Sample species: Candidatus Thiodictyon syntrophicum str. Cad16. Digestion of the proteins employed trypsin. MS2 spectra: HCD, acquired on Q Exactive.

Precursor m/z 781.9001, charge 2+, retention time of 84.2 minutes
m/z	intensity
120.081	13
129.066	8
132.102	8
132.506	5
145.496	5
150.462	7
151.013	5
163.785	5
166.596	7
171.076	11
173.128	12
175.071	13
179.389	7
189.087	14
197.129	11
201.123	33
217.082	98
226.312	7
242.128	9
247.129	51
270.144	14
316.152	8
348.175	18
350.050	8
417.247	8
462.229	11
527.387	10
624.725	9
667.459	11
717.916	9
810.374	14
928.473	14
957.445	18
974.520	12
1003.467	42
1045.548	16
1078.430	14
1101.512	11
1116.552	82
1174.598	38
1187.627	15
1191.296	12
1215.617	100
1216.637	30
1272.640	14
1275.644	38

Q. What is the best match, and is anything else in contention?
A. SSLTEAERELVTDL (prob. 0.99)

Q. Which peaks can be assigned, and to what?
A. y1 = 132.10 | int. SL-CO = 173.13 | b2 = 175.07 | int. TD-CO = 189.09 | int. SL = 201.12 | int. TD = 217.08 | y2 = 247.13 | b3-H2O = 270.14 | int. VTD = 316.15 | y3 = 348.18 | y8 = 974.52 | b9 = 1003.47 | y9 = 1045.55 | b10 = 1116.55 | y10 = 1174.60 | a11 = 1187.63 | b11 = 1215.62 | y11 = 1275.64